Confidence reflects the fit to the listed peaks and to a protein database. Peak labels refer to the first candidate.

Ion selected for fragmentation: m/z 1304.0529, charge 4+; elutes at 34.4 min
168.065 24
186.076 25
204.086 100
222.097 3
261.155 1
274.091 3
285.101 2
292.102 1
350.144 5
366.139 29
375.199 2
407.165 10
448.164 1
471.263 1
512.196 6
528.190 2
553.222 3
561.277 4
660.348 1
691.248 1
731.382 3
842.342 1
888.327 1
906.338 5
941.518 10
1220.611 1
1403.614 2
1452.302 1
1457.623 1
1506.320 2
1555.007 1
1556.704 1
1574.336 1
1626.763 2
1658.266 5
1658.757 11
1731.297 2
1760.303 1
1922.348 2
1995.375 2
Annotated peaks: none
Best candidate: no confident match
Neutral mass: 5212.182 Da

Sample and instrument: The enzyme used for digestion was trypsin. These are HCD spectra.